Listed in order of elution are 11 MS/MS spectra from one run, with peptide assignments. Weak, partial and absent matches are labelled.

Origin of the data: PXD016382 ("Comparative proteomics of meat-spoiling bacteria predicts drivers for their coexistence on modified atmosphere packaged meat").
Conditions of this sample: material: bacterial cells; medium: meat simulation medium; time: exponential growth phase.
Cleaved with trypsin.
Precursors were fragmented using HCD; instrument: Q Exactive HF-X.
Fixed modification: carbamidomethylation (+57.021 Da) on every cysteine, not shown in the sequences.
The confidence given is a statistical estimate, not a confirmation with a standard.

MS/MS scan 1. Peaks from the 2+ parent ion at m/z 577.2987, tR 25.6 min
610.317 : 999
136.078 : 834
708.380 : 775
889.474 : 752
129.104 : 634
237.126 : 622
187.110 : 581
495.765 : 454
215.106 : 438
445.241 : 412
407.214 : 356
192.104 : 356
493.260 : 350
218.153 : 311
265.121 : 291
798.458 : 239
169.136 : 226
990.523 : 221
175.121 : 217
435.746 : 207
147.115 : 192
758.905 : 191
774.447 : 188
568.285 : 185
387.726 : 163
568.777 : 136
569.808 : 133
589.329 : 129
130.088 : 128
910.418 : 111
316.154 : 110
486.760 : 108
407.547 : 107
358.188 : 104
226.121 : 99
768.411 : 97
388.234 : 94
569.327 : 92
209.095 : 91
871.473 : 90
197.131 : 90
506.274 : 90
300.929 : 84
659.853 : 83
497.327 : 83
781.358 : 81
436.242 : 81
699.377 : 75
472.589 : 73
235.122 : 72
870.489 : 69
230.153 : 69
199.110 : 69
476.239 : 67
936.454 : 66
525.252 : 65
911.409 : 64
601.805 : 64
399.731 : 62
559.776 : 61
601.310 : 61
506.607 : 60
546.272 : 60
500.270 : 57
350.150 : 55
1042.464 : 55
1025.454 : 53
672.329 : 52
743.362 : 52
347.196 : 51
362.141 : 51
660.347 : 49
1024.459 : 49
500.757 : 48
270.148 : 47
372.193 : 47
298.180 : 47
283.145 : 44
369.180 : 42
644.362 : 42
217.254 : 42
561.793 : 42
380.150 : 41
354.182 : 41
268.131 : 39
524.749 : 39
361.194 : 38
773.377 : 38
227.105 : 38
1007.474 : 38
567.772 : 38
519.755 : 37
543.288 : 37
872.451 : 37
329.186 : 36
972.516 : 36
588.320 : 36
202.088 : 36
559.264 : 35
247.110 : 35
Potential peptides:
1. YTN(+0.98)GKLEEAK	99%
Mass error: +14.4 ppm
Explained intensity: 39%
Protein's organism: Carnobacterium maltaromaticum
Fragment ions: y1 = 147.12, y2 = 218.15, y3 = 347.20, y4 = 476.24, y5 = 589.33, y7 = 774.45, y7^2+ = 387.73, y8 = 889.47, y8^2+ = 445.24, y9 = 990.52, y9^2+ = 495.77, b2 = 265.12, b3 = 380.15, b9 = 1007.47, y1-H2O = 129.10, y1-NH3 = 130.09, y3-H2O = 329.19, y8-NH3 = 872.45, y9-H2O = 972.52, y9-H2O^2+ = 486.76, b2-H2O = 247.11, b3-H2O = 362.14, b6-H2O = 660.35, a2 = 237.13, Imm-Y = 136.08

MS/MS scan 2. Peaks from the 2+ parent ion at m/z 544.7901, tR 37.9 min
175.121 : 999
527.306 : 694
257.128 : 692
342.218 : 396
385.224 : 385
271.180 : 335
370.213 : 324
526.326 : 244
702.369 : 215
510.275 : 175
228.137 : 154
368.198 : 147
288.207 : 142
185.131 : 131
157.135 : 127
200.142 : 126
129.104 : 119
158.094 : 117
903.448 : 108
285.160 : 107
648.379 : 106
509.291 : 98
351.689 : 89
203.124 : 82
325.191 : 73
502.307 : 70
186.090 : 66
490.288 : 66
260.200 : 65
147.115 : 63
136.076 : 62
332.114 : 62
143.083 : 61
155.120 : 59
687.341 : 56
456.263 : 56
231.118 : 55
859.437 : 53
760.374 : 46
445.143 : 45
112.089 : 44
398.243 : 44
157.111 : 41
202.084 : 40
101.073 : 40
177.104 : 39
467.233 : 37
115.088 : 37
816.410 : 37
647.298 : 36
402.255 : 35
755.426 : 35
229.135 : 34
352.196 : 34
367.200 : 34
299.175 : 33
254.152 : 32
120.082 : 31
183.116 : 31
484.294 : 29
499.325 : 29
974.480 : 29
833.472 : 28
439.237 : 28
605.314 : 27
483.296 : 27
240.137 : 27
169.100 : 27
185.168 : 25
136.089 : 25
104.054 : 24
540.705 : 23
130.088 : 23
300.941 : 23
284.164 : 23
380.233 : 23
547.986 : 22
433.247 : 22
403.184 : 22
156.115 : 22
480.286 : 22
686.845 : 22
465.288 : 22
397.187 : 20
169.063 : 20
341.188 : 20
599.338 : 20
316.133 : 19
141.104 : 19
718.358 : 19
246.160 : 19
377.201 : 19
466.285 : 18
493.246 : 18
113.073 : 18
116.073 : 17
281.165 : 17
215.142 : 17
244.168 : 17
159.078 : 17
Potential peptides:
1. LASNPDLMAR isolated at M+1	99%
Explained intensity: 27%
Protein's organism: Carnobacterium maltaromaticum
Fragment ions: y1 = 175.12, y2 = 246.16, y3 = 377.20, y4 = 490.29, y5 = 605.31, y6 = 702.37, y6^2+ = 351.69, y7 = 816.41, y8 = 903.45, y9 = 974.48, b2 = 185.13, y1-H2O = 157.11, y1-NH3 = 158.09, y2-NH3 = 229.14, b3-H2O = 254.15, b4-H2O = 368.20, a2 = 157.14, a3 = 244.17, Imm-M = 104.05, Imm-R-NH3 = 112.09

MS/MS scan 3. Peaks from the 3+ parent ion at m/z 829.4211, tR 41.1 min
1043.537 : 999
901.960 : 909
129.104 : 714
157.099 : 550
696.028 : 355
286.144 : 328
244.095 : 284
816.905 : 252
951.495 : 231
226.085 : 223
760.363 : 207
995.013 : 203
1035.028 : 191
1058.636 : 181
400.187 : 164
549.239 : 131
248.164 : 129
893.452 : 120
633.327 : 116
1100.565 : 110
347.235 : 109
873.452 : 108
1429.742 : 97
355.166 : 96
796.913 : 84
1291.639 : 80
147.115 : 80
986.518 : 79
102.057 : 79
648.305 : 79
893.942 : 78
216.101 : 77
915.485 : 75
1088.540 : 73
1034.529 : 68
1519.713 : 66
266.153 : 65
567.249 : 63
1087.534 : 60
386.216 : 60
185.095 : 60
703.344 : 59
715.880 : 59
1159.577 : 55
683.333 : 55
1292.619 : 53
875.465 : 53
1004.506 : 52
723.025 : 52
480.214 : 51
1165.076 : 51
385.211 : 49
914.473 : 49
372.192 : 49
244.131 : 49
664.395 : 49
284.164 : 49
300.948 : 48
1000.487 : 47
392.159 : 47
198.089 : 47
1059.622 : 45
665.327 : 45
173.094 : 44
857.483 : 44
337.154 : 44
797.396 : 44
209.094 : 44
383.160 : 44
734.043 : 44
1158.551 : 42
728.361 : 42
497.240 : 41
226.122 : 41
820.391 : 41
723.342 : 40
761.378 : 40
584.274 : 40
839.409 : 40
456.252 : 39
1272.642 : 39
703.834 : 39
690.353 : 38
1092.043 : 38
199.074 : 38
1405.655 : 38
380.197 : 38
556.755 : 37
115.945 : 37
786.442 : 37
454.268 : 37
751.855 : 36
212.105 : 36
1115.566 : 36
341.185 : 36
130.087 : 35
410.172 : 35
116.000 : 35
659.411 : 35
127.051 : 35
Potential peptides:
1. GVENPSVGLLNNGTEENKGNDVTK isolated at M+1	99%
Explained intensity: 71%
Protein's organism: Carnobacterium maltaromaticum
Fragment ions: y1 = 147.12, y2 = 248.16, y3 = 347.24, y6 = 633.33, y8 = 875.47, y9 = 1004.51, y12 = 1291.64, y13 = 1405.66, y13^2+ = 703.34, y14 = 1519.71, y14^2+ = 760.36, y15^2+ = 816.91, y16^2+ = 873.45, y17^2+ = 901.96, y18^2+ = 951.50, y19^2+ = 995.01, y20^2+ = 1043.54, y21^2+ = 1100.57, y21^3+ = 734.04, y22^2+ = 1165.08, b2 = 157.10, b3 = 286.14, b4 = 400.19, b5 = 497.24, b6 = 584.27, y1-NH3 = 130.09, y14-NH3^2+ = 751.86, y17-NH3^2+ = 893.45, y20-H2O^2+ = 1034.53, y20-NH3^2+ = 1035.03, y21-NH3^2+ = 1092.04, b4-NH3 = 383.16, b5-NH3 = 480.21, b6-NH3 = 567.25, b7-H2O = 665.33, b8-NH3 = 723.34, a2 = 129.10, a4 = 372.19, int PS = 185.10, int NP = 212.11, int EN-CO = 216.10, int EN-H2O = 226.09, int SVG-H2O = 226.12, int EN = 244.10, int SVG = 244.13, int PSV-H2O = 266.15, int PSV = 284.16, int PSVG = 341.19, int PSVGL = 454.27, Imm-E = 102.06

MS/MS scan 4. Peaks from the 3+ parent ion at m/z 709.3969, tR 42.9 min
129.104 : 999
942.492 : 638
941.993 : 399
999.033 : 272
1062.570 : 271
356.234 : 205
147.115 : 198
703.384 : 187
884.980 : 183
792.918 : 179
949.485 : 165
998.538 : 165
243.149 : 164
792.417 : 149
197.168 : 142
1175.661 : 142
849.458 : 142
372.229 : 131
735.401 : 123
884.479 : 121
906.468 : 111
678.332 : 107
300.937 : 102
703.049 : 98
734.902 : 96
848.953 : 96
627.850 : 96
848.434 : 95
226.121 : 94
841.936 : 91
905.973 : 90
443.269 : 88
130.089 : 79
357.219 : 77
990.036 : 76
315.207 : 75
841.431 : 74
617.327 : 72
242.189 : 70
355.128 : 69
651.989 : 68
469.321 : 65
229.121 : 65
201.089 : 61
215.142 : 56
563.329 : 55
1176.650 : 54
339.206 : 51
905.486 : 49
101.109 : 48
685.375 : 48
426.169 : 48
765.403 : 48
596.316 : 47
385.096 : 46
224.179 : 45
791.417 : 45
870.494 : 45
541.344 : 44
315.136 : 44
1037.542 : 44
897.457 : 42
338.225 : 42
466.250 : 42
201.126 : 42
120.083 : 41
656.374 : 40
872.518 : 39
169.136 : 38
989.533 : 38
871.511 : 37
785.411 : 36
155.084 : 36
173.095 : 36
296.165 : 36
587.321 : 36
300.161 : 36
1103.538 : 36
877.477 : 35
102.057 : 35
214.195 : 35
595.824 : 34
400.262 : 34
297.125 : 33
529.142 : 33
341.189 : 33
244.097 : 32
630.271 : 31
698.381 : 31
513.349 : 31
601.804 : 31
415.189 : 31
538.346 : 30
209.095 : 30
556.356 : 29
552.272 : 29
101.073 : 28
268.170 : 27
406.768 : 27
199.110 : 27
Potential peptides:
1. KIDALDVDEAQDRVIAGPAK isolated at M+2	99%
Explained intensity: 61%
Fragment ions: y1 = 147.12, y3 = 315.21, y4 = 372.23, y5 = 443.27, y6 = 556.36, y11^2+ = 563.33, y12^2+ = 627.85, y13^2+ = 685.38, y14^2+ = 734.90, y15^2+ = 792.42, y16^2+ = 848.95, y17^2+ = 884.48, y18^2+ = 941.99, y19^2+ = 998.54, b2 = 242.19, b3 = 357.22, b5 = 541.34, b6 = 656.37, b17^2+ = 905.49, b19^2+ = 989.53, y1-H2O = 129.10, y1-NH3 = 130.09, y2-NH3 = 201.13, y19-NH3^2+ = 990.04, b2-H2O = 224.18, b3-H2O = 339.21, a1 = 101.11, a2 = 214.20, a5 = 513.35, parent-NH3^3+ = 703.05, int AGP = 226.12, int IDA = 300.16, int AQD = 315.14, int DALD = 415.19, Imm-Q = 101.07, Imm-E = 102.06, parent-NH3^3+ iso1 = 703.38, y14^2+ iso1 = 735.40, y15^2+ iso1 = 792.92, y16^2+ iso1 = 849.46, y17^2+ iso1 = 884.98, y18^2+ iso1 = 942.49, y19^2+ iso1 = 999.03

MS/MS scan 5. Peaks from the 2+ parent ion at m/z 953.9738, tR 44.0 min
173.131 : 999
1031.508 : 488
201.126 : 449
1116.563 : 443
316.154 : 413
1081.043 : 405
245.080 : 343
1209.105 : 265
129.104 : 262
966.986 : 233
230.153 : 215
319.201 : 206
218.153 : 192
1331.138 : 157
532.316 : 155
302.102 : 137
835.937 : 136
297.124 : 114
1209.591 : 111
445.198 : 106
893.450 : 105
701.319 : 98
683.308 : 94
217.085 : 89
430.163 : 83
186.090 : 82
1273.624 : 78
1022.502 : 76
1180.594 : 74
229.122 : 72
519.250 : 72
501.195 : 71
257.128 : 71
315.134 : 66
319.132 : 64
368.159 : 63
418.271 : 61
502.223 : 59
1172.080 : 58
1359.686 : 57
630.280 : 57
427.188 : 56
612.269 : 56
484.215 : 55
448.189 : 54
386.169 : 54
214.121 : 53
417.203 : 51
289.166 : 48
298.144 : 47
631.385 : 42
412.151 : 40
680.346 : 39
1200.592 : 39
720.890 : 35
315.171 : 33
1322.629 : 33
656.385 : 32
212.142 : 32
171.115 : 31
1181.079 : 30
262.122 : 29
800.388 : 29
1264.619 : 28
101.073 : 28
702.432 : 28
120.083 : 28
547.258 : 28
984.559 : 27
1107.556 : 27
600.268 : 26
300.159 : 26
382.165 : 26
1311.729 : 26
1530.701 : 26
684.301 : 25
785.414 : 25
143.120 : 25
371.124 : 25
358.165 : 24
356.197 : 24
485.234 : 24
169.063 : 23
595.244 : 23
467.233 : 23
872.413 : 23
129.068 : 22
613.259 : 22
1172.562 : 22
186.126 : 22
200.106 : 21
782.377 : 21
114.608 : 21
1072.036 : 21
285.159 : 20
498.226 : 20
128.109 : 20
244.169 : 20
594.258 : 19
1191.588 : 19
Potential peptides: no reliable match

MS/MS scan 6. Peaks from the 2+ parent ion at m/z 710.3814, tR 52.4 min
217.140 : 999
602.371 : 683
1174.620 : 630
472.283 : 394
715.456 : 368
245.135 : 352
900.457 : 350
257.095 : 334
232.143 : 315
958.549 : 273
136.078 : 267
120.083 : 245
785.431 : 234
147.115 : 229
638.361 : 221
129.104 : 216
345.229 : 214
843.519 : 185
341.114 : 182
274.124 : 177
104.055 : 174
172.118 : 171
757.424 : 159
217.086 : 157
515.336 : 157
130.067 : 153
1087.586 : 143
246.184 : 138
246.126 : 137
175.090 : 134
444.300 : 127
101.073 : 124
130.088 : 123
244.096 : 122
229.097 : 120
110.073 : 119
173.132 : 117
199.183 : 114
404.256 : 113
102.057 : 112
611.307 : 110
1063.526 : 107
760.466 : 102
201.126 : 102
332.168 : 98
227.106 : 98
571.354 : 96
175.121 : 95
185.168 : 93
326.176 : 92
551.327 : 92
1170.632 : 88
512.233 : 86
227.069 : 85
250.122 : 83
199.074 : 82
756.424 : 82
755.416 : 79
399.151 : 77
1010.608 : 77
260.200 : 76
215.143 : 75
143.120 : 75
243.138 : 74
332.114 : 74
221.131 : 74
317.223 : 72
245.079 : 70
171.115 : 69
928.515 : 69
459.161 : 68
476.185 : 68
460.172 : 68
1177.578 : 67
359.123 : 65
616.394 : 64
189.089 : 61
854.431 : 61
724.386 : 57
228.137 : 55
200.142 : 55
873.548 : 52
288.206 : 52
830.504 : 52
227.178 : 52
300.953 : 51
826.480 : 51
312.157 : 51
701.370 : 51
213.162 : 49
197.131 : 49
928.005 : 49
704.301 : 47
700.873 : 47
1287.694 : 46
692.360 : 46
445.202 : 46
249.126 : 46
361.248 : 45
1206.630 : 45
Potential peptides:
1. MLSEDQISAVIGR isolated at M+1	99%
Explained intensity: 39%
Protein's organism: Carnobacterium maltaromaticum
Fragment ions: y1 = 175.12, y2 = 232.14, y3 = 345.23, y4 = 444.30, y5 = 515.34, y6 = 602.37, y7 = 715.46, y8 = 843.52, y9 = 958.55, y10 = 1087.59, y11 = 1174.62, y12 = 1287.69, b2 = 245.14, b3 = 332.17, b6 = 704.30, a2 = 217.14, parent-H2O^2+ = 700.87, parent-NH3^2+ = 701.37, int SED = 332.11, int LSED = 445.20, int SEDQ = 460.17, Imm-Q = 101.07, Imm-E = 102.06, Imm-M = 104.06

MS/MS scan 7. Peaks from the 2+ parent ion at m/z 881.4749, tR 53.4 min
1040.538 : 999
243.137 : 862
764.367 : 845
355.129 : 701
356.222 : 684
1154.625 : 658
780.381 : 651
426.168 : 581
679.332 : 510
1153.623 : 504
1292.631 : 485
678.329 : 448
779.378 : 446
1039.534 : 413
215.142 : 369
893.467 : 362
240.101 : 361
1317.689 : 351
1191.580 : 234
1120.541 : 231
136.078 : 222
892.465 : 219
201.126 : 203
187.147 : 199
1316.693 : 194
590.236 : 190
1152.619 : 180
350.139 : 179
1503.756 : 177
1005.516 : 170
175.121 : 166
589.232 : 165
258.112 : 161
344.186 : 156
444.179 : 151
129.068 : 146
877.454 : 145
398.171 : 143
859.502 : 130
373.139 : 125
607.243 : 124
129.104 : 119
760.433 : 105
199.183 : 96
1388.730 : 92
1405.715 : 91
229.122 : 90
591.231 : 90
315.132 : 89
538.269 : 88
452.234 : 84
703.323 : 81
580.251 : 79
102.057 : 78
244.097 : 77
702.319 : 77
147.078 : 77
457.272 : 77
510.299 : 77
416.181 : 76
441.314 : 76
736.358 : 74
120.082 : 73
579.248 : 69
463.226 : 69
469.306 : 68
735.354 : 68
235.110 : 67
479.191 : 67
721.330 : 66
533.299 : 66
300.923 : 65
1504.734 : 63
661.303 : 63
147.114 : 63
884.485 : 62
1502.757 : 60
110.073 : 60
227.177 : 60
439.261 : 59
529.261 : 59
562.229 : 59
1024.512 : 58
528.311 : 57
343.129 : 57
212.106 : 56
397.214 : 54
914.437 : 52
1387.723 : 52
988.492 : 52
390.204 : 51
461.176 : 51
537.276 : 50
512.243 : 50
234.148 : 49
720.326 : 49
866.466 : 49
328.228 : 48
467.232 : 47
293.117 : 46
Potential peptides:
1. IELITADQIPEAYER isolated at M+1	99%
Explained intensity: 29%
Protein's organism: Carnobacterium maltaromaticum
Fragment ions: y1 = 175.12, y3 = 467.23, y4 = 538.27, y6 = 764.37, y7 = 877.45, y8 = 1005.52, y9 = 1120.54, y10 = 1191.58, y11 = 1292.63, y12 = 1405.72, b2 = 243.14, b3 = 356.22, b4 = 469.31, b8 = 884.49, y8-NH3 = 988.49, b8-H2O = 866.47, a2 = 215.14, a3 = 328.23, a4 = 441.31, int ADQ = 315.13, int TADQ = 416.18, int ELIT = 457.27, Imm-E = 102.06, Imm-Y = 136.08

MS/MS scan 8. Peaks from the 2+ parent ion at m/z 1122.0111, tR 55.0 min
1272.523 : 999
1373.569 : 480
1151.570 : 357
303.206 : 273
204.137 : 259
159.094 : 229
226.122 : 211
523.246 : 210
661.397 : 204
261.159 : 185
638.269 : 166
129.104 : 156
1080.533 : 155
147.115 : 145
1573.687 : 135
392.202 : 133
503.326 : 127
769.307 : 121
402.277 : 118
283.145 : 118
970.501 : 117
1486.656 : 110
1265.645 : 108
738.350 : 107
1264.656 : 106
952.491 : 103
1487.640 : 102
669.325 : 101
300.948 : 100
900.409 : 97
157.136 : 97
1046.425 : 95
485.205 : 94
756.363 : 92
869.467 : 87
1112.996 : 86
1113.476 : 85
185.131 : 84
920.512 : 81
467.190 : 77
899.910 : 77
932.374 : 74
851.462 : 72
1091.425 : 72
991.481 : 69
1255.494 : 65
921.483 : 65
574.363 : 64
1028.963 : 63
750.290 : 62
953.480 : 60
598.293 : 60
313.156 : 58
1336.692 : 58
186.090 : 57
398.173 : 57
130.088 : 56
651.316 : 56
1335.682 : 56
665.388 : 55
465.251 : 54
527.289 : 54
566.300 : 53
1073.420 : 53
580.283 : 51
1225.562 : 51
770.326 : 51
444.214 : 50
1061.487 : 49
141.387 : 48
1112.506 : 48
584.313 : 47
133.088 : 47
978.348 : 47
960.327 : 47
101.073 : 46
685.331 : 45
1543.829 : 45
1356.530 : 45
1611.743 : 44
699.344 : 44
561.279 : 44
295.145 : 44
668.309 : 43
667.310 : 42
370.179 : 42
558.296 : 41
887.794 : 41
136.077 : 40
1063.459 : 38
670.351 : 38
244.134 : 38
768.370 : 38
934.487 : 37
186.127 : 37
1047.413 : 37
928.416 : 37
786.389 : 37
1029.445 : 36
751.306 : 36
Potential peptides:
1. ALSDGPQSLTPENYMDMMNK isolated at M+1	99%
Explained intensity: 54%
Protein's organism: Carnobacterium maltaromaticum
Fragment ions: y1 = 147.12, y2 = 261.16, y3 = 392.20, y4 = 523.25, y5 = 638.27, y6 = 769.31, y7 = 932.37, y8 = 1046.43, y10 = 1272.52, y11 = 1373.57, y12 = 1486.66, y13 = 1573.69, y15^2+ = 899.91, y16^2+ = 928.42, y18^2+ = 1029.45, b2 = 185.13, b5 = 444.21, b7 = 669.33, b8 = 756.36, b10 = 970.50, y1-H2O = 129.10, y1-NH3 = 130.09, y2-NH3 = 244.13, y6-H2O = 751.31, y10-NH3 = 1255.49, y11-NH3 = 1356.53, b7-H2O = 651.32, b8-H2O = 738.35, b10-H2O = 952.49, b10-NH3 = 953.48, a2 = 157.14, parent-H2O^2+ = 1112.51, parent-NH3^2+ = 1113.00, int PQ = 226.12, int GPQ = 283.15, int PQS-H2O = 295.15, int PQS = 313.16, int GPQS = 370.18, int DGPQ = 398.17, int PQSLT = 527.29, int PENYMD = 750.29, Imm-Q = 101.07, Imm-Y = 136.08, y15^2+ iso1 = 900.41

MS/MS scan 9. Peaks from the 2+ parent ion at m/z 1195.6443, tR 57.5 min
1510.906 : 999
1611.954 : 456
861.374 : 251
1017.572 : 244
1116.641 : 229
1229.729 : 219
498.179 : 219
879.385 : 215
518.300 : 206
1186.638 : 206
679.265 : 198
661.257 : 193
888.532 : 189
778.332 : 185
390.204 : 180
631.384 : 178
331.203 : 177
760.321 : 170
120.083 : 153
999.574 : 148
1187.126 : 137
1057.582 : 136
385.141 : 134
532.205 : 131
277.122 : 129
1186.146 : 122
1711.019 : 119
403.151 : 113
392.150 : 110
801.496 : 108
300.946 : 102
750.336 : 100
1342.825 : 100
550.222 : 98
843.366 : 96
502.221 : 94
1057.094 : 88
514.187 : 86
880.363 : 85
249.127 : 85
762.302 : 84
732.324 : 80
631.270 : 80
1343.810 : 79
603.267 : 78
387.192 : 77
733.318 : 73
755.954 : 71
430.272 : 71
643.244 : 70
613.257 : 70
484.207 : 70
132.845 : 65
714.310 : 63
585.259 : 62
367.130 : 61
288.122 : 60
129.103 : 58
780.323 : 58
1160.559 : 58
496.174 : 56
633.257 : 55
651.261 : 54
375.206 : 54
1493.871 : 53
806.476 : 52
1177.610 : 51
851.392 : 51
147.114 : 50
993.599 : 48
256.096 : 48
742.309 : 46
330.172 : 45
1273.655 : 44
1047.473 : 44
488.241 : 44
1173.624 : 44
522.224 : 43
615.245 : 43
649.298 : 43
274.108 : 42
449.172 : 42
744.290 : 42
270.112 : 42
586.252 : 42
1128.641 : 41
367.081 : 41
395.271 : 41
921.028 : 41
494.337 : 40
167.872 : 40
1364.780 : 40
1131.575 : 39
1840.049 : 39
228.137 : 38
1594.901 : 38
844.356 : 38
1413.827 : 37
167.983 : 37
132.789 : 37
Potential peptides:
1. FEDGTEVTPALLVESGIIKNEK isolated at M+1	99%
Explained intensity: 68%
Protein's organism: Carnobacterium maltaromaticum
Fragment ions: y1 = 147.11, y3 = 390.20, y4 = 518.30, y5 = 631.38, y7 = 801.50, y8 = 888.53, y9 = 1017.57, y10 = 1116.64, y11 = 1229.73, y12 = 1342.83, y14 = 1510.91, y14^2+ = 755.95, y15 = 1611.95, y15^2+ = 806.48, y16 = 1711.02, y17 = 1840.05, y19^2+ = 999.57, y20^2+ = 1057.09, b2 = 277.12, b3 = 392.15, b4 = 449.17, b5 = 550.22, b6 = 679.27, b7 = 778.33, b8 = 879.39, b10 = 1047.47, b11 = 1160.56, b12 = 1273.66, b20^2+ = 1057.58, y1-H2O = 129.10, y14-NH3 = 1493.87, b5-H2O = 532.21, b6-H2O = 661.26, b7-H2O = 760.32, b8-H2O = 861.37, a2 = 249.13, a5 = 522.22, a7 = 750.34, a8 = 851.39, parent-H2O^2+ = 1186.15, parent-NH3^2+ = 1186.64, int DGT-H2O = 256.10, int GTE-H2O = 270.11, int DGT = 274.11, int GTE = 288.12, int TEV = 330.17, int GTEV = 387.19, int PALL = 395.27, int EDGT = 403.15, int PALLV = 494.34, Imm-F = 120.08

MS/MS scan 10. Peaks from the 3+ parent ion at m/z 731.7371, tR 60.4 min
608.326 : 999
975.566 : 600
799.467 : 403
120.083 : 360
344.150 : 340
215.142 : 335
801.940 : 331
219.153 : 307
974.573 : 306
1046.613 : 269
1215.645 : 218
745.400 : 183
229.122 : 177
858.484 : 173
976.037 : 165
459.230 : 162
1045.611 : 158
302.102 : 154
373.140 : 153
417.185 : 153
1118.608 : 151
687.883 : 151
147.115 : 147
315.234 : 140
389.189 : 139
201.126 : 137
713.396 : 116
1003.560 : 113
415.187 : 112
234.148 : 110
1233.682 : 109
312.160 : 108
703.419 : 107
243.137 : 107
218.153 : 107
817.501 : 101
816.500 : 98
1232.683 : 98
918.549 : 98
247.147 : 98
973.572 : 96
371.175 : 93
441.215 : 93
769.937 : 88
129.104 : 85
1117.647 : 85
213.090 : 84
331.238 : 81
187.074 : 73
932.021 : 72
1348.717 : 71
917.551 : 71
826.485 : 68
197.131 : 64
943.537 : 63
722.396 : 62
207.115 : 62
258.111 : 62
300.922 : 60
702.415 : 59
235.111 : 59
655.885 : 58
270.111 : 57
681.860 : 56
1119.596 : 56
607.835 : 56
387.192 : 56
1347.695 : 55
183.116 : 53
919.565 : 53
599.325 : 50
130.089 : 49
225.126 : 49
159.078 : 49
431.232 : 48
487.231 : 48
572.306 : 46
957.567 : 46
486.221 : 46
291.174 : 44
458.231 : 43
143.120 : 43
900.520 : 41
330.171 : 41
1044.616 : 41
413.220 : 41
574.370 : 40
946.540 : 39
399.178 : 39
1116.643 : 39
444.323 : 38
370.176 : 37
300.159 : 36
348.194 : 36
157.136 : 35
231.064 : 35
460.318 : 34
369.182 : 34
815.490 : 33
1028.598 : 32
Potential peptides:
1. ELSFLLDM(+15.99)RPQSLGELLSK isolated at M+1	98%
Explained intensity: 29%
Protein's organism: Carnobacterium maltaromaticum
Fragment ions: y1 = 147.12, y2 = 234.15, y4 = 460.32, y9 = 974.57, y12^2+ = 687.88, y13^2+ = 745.40, y14^2+ = 801.94, y15^2+ = 858.48, y16^2+ = 932.02, b2 = 243.14, b3 = 330.17, b6 = 703.42, y1-H2O = 129.10, y1-NH3 = 130.09, y12-CH4SO^2+ = 655.89, y13-CH4SO^2+ = 713.40, y14-CH4SO^2+ = 769.94, y15-CH4SO^2+ = 826.49, b2-H2O = 225.13, b3-H2O = 312.16, b4-H2O = 459.23, a2 = 215.14, int LGE = 300.16, int LSF = 348.19, int SLGE = 387.19, Imm-F = 120.08

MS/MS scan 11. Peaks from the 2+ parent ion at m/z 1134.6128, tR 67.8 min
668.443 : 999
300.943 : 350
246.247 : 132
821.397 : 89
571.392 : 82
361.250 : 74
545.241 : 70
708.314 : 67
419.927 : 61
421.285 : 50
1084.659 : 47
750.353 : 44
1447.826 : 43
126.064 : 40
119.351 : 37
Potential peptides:
1. ADVQMYLFSQAMTIPPLITK isolated at M+1	90%
Explained intensity: 68%
Protein's organism: Carnobacterium maltaromaticum
Fragment ions: y3 = 361.25, y5 = 571.39, y6 = 668.44, y10 = 1084.66, b5 = 545.24, b6 = 708.31, b7 = 821.40, int IPPL = 421.29